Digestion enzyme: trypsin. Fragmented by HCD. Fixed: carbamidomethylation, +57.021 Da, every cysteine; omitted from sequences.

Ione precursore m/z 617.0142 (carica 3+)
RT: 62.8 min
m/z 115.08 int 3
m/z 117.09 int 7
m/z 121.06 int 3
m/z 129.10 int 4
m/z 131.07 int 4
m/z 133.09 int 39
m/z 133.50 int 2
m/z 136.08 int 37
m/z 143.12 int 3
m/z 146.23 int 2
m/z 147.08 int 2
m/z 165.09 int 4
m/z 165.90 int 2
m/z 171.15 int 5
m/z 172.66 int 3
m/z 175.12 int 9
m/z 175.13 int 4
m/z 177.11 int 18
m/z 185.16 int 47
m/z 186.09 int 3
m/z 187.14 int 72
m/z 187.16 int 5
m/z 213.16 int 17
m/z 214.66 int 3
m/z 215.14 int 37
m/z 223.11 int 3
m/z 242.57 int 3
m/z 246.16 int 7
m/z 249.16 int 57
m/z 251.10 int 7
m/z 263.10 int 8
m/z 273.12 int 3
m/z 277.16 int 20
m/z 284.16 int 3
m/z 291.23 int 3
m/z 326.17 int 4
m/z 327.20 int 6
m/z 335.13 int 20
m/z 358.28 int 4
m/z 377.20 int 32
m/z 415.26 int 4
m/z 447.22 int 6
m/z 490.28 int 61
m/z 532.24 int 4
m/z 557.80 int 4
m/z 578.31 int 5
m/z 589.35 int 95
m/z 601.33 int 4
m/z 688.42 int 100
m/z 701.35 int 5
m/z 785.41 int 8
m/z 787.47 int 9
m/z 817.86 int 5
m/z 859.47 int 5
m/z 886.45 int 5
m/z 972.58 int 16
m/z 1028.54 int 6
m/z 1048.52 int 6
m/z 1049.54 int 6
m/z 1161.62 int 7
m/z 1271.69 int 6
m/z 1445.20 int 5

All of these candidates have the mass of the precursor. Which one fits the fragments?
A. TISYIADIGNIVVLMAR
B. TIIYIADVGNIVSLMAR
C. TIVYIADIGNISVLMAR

(A)

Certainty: 99%
Labelled peaks: Imm-Y (136.08) | y1 (175.12) | IV-CO internal (185.16) | a2 (187.14) | IV internal (213.16) | b2 (215.14) | SY-CO internal (223.11) | y2 (246.16) | YI-CO internal (249.16) | SY internal (251.10) | YI internal (277.16) | b3-H2O (284.16) | NIV internal (327.20) | y3 (377.20) | b4-H2O (447.22) | y4 (490.28) | b5 (578.31) | y5 (589.35) | y6 (688.42) | b8-H2O (859.47) | y9 (972.58) | b10 (1048.52) | b11 (1161.62) | y12 (1271.69)